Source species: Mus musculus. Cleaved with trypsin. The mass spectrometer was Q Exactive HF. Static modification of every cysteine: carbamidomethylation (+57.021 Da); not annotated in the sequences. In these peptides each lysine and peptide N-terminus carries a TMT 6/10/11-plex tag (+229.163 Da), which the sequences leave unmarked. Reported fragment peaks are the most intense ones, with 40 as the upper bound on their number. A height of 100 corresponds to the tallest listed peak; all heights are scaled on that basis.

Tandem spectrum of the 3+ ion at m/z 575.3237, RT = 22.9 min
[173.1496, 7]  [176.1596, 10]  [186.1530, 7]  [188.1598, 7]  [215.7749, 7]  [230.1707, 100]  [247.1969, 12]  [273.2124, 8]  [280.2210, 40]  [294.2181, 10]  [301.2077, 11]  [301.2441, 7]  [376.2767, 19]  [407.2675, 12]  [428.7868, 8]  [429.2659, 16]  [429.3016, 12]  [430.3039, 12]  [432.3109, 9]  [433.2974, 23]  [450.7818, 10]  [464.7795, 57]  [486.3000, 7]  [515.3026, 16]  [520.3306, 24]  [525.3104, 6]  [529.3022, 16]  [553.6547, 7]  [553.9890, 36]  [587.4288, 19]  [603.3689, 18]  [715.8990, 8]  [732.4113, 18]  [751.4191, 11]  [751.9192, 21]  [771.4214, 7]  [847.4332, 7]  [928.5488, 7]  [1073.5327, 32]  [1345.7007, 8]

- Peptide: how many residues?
  Peptide length = 9 residues.

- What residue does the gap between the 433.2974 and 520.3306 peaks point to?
  Observed 87.0332, residue mass 87.0320, matched to serine (S).

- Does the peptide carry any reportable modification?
  Reportable modification: yes; oxidation on M6.

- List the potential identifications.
  KPEDEM[+15.9949]SGK, 99%

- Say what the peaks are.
  - 376.2767: y1
- 433.2974: y2
- 520.3306: y3
- 587.4288: b1
- 294.2181: b1²⁺
- 407.2675: b3²⁺
- 928.5488: b4
- 464.7795: b4²⁺
- 529.3022: b5²⁺
- 603.3689: y4-CH4SO
- 732.4113: y5-CH4SO
- 847.4332: y6-CH4SO
- 1073.5327: y8-CH4SO
- 553.9890: prec-CH4SO³⁺
- 230.1707: tag ion